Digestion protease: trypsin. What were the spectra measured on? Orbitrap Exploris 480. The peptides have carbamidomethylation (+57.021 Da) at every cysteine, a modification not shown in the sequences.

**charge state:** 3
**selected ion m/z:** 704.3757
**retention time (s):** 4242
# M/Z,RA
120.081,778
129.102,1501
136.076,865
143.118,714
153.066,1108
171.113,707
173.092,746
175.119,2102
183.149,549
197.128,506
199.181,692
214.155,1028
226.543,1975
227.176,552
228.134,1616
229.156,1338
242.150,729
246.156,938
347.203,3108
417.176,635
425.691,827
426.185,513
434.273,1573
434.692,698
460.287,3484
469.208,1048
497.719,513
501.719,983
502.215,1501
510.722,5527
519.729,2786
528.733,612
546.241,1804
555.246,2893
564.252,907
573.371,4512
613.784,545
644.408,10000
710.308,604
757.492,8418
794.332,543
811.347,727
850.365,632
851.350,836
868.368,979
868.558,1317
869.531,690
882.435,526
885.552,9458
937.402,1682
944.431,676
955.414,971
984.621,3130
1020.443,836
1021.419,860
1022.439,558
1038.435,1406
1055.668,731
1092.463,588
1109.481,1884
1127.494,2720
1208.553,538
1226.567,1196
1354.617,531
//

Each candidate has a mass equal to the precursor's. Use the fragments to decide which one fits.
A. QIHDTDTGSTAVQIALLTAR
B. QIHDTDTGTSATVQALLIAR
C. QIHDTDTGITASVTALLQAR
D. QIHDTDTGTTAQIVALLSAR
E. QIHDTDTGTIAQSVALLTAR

The answer is QIHDTDTGSTAVQIALLTAR, option A. b and y ions matched in the spectrum: 19 for A, 12 for B, 7 for C, 7 for D and 11 for E.

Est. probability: 99%
Fragment matches:
175.119,y1
246.156,y2
347.203,y3
460.287,y4
573.371,y5
644.408,y6
757.492,y7
885.552,y8
984.621,y9
242.150,b2
710.308,b6
434.692,b8++
955.414,b9
528.733,b10++
1127.494,b11
564.252,b11++
1226.567,b12
613.784,b12++
1354.617,b13
434.273,y8-H2O++
794.332,b7-NH3
850.365,b8-H2O
851.350,b8-NH3
425.691,b8-H2O++
426.185,b8-NH3++
937.402,b9-H2O
469.208,b9-H2O++
519.729,b10-H2O++
1109.481,b11-H2O
555.246,b11-H2O++
1208.553,b12-H2O
214.155,a2
143.118,int(AV-CO)
171.113,int(AV)
173.092,int(TA)
199.181,int(LL-CO)
227.176,int(LL)
228.134,int(VQ)